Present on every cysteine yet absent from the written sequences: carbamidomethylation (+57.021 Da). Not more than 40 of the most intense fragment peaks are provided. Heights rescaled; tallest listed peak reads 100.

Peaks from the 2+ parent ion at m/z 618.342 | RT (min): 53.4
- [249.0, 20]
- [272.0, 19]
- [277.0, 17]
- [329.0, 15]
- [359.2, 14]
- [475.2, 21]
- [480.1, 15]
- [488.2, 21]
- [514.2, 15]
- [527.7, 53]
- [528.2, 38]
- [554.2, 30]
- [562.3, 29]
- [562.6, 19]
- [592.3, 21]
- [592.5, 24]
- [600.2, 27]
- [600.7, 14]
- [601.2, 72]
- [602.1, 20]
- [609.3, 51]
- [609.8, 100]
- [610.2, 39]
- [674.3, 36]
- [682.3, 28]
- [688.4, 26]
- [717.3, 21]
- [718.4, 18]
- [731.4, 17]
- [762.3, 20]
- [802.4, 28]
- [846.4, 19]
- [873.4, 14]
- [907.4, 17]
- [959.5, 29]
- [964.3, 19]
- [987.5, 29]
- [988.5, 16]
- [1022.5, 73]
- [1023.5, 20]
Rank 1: TYLALGAAGVSGR (tentative)
Precursor neutral mass: 1234.669 Da
Peak labels:
- [249.0, 20] = ?
- [272.0, 19] = ?
- [277.0, 17] = ?
- [329.0, 15] = ?
- [359.2, 14] = ?
- [475.2, 21] = y5
- [480.1, 15] = ?
- [488.2, 21] = ?
- [514.2, 15] = ?
- [527.7, 53] = ?
- [528.2, 38] = ?
- [554.2, 30] = ?
- [562.3, 29] = b5
- [562.6, 19] = ?
- [592.3, 21] = ?
- [592.5, 24] = ?
- [600.2, 27] = y7-NH3
- [600.7, 14] = ?
- [601.2, 72] = b6-H2O
- [602.1, 20] = b6-H2O iso1
- [609.3, 51] = ?
- [609.8, 100] = p-H2O^2
- [610.2, 39] = ?
- [674.3, 36] = y8
- [682.3, 28] = ?
- [688.4, 26] = ?
- [717.3, 21] = ?
- [718.4, 18] = ?
- [731.4, 17] = ?
- [762.3, 20] = ?
- [802.4, 28] = ?
- [846.4, 19] = ?
- [873.4, 14] = ?
- [907.4, 17] = ?
- [959.5, 29] = ?
- [964.3, 19] = ?
- [987.5, 29] = ?
- [988.5, 16] = ?
- [1022.5, 73] = ?
- [1023.5, 20] = ?

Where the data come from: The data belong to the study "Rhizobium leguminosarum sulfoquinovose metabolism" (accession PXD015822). Species of origin: Rhizobium cf. leguminosarum. Digestion enzyme: trypsin. Mass spectrometer: LTQ Orbitrap Elite. Fragmentation method: CID. MS2 resolution: low (0.5 m/z tolerance).